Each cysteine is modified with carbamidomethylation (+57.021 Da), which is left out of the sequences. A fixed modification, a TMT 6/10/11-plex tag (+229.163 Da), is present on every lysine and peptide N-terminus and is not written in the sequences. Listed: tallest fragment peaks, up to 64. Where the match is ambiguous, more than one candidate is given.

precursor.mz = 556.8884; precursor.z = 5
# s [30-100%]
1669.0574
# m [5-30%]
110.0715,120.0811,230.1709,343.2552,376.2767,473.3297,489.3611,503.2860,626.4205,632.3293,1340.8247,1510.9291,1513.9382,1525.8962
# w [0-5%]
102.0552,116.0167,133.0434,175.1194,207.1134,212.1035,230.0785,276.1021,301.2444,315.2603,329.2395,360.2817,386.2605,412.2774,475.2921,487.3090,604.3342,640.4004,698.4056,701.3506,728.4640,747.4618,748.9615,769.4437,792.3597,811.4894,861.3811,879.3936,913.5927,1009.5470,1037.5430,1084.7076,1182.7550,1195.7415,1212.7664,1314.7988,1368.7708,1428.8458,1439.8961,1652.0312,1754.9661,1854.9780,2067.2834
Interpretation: LCECSFNDPNAKEMHLK - 99%
Elemental formula: C111[13C]12H197N28[15N]3O35S3
Explained intensity: 34%
Cleavages seen: 12 of 16
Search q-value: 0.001
Source protein: Zinc finger RNA-binding protein (ZFR, Q96KR1)
Protein's organism: Homo sapiens
Residues whose order the peaks leave open: N7-D8, A11-M14
Peaks accounted for: immonium E (102.0552) | immonium H (110.0715) | immonium F (120.0811) | immonium C(cam) (133.0434) | tag ion (230.1709) | a1 (315.2603) | b1 (343.2552) | y1 (376.2767) | a2 (475.2921) | y2 (489.3611) | b2 (503.2860) | a3 (604.3342) | y3 (626.4205) | b3 (632.3293) | internal PNAK (640.4004) | internal PNAKE (769.4437) | b4 (792.3597) | b5-H2O (861.3811) | b5 (879.3936) | y7 (1314.7988) | y8 (1428.8458) | y9 (1525.8962) | y11 (1754.9661)

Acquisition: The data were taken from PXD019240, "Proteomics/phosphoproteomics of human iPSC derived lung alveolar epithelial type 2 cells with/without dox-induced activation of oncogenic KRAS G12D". This sample is of Homo sapiens origin. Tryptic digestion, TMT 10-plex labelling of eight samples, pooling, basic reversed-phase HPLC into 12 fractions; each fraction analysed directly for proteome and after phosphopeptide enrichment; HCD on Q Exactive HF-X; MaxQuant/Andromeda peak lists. Sample details: strain: iPSC line with NKX2-1 GFP and SFTPC tdTomato reporters; material: iPSC-derived alveolar epithelial type 2 cells; genotype: doxycycline-inducible KRAS G12D in AAVS1; extract: whole proteome; tmt mix: doxycycline vs vehicle. The digesting enzyme was trypsin. The experiment used Q Exactive HF-X as its mass spectrometer. Peaks come from MaxQuant's processed lists, in which most multiply charged fragments are given as 1+.